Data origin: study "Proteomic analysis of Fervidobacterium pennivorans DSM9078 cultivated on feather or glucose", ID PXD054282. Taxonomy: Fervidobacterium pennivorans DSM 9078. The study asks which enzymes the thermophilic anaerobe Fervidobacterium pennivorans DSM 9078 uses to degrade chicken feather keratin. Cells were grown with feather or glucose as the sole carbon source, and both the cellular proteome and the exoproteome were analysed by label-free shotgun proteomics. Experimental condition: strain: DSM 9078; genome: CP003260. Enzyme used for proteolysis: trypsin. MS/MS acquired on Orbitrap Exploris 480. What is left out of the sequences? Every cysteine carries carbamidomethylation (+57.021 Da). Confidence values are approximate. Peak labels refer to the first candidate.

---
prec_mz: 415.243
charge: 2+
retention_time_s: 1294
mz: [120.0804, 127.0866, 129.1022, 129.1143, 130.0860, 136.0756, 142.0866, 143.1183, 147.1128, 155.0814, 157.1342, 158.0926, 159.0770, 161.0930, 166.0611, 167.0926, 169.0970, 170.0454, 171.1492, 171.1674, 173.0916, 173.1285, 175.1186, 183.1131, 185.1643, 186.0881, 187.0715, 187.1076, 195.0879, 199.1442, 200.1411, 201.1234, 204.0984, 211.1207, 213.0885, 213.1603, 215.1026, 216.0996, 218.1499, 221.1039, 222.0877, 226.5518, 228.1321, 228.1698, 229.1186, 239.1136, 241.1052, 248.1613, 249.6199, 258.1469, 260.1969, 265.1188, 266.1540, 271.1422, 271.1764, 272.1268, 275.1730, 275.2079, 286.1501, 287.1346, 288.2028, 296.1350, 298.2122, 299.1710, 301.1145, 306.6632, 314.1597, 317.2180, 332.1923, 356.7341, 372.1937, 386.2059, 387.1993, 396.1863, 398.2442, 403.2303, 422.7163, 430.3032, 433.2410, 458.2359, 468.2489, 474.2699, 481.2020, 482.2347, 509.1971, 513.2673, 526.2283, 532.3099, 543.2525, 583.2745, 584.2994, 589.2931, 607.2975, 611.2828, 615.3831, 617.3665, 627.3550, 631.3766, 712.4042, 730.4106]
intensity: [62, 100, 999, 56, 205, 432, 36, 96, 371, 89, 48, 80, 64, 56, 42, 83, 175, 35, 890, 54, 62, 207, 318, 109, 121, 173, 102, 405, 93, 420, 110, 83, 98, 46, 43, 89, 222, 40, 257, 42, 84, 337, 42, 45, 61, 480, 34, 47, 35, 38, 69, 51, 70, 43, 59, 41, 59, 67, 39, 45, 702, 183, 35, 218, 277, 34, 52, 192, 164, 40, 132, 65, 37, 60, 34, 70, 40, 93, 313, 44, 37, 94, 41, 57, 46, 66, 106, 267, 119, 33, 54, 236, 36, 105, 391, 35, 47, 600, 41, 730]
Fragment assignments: 129.1022 -> y1-H2O | 730.4106 -> y7 | 187.1076 -> a2 | 615.3831 -> y6 | 147.1128 -> y1 | 301.1145 -> internal DGQ | 218.1499 -> y2 | 215.1026 -> b2 | 299.1710 -> internal GQL | 130.0860 -> y1-NH3 | 317.2180 -> y3 | 200.1411 -> y2-H2O | 430.3032 -> y4 | 201.1234 -> y2-NH3 | 513.2673 -> b5 | 712.4042 -> y7-H2O | 272.1268 -> b3
Interpretation: VDGQLVAK (near certain)
Mods: none
Intensity explained: 32%
Backbone bonds with an ion: 7 of 7
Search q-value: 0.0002
Species: Fervidobacterium pennivorans
Precursor neutral mass: 828.471 Da
Order not fixed by the main ion series: none
Probably co-isolated: VVVVTGGAK, charge 2, m/z 415.26; its peaks: 199.1442 -> b2 | 275.1730 -> y3 | 298.2122 -> b3 | 332.1923 -> y4 | 433.2410 -> y5 | 532.3099 -> y6 | 631.3766 -> y7